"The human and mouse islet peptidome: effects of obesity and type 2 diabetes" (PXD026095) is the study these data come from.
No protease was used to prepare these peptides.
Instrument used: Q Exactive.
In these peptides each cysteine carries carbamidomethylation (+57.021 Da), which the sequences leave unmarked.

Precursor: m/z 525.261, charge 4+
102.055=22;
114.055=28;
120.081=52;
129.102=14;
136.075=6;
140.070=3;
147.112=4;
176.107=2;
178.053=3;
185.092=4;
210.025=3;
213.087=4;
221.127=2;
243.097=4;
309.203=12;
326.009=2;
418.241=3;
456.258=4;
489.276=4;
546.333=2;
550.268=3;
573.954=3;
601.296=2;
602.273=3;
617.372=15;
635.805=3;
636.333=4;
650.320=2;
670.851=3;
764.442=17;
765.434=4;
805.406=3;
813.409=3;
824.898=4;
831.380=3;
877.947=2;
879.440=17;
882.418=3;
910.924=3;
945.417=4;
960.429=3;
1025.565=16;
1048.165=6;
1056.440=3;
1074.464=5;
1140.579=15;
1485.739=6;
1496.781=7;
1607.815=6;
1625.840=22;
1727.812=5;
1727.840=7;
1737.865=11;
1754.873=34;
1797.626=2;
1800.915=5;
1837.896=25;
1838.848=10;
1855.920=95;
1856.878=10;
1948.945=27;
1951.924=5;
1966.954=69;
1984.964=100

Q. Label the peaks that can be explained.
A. [(147.112, "y1"), (418.241, "y3"), (546.333, "y4"), (617.372, "y5"), (764.442, "y6"), (456.258, "y7 2+"), (1025.565, "y8"), (1140.579, "y9"), (670.851, "y11 2+"), (1496.781, "y12"), (1625.840, "y13"), (813.409, "y13 2+"), (1754.873, "y14"), (877.947, "y14 2+"), (1855.920, "y15"), (1984.964, "y16"), (114.055, "b1"), (243.097, "b2"), (1951.924, "b16"), (129.102, "y1-H2O"), (1607.815, "y13-H2O"), (1737.865, "y14-NH3"), (1837.896, "y15-H2O"), (1966.954, "y16-H2O"), (1056.440, "b9-NH3"), (102.055, "E immonium"), (120.081, "F immonium")]

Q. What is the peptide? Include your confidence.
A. (ac)-AETEERSLDNFFAKRDK
Confidence: near certain

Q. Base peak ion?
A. m/z 1984.964 is labelled y16, which refers to the last 16 residues (ETEERSLDNFFAKRDK), charge 1+.

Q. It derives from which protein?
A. Protein CDV3 homolog (CDV3, Q9UKY7, Homo sapiens), residues 2 to 18 (other genes whose proteins hold it: 1).

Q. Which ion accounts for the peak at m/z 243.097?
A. m/z 243.097 is assigned as b2, that is, the first 2 residues (AE), charge 1+.